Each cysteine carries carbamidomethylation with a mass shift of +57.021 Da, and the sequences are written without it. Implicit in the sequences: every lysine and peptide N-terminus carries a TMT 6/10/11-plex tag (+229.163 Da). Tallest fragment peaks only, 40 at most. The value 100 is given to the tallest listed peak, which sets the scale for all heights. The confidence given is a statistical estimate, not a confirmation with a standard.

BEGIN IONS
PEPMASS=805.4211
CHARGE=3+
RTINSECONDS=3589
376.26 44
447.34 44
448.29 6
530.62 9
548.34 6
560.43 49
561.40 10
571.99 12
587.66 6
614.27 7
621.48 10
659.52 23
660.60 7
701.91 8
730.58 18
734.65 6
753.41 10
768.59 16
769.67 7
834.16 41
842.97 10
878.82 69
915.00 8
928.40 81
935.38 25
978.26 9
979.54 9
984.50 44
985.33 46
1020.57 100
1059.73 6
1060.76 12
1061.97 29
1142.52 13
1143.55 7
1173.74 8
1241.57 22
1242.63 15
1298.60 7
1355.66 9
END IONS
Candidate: ICCMGAGYVGGPTMAVIAK (prob. 0.99)
Molecular formula: C99[13C]8H178N24[15N]2O28S4
Monoisotopic mass: 2413.2396 Da
Precursor error: +0.8 ppm
Backbone bonds with an ion: 10 of 18
Neutral mass: 2413.241 Da
Order taken from the database: I1-G7, P12-M14
Peak labels: 928.40 is b16²⁺; 878.82 is b15²⁺; 560.43 is y3; 376.26 is y1; 984.50 is b17²⁺; 447.34 is y2; 834.16 is b14-H2O²⁺; 659.52 is y4; 1241.57 is b9; 730.58 is y5; 768.59 is b13-H2O²⁺; 1242.63 is b9 M+1; 1142.52 is b8; 571.99 is b8²⁺; 561.40 is y3 M+1; 621.48 is b9²⁺; 842.97 is b14²⁺; 1355.66 is b11; 530.62 is y8²⁺; 979.54 is b7; 1173.74 is y10; 1143.55 is b8 M+1; 1298.60 is b10; 660.60 is y4 M+1; 587.66 is y10²⁺; 448.29 is y2 M+1; 1059.73 is y8

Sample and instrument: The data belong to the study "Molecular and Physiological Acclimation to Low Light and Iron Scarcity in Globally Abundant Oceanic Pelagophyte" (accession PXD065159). organism=Pelagomonas calceolata. The sample: strain: CCMP1756; material: cells; medium: Aquil synthetic seawater; mixed conditions: iron replete, deplete and resupply at high and low light, day and night, plus pooled reference; fraction: 9. Digestion was done with trypsin. Spectra were recorded on LTQ Orbitrap Velos using CID fragmentation. Fragment m/z values are accurate only to about 0.5.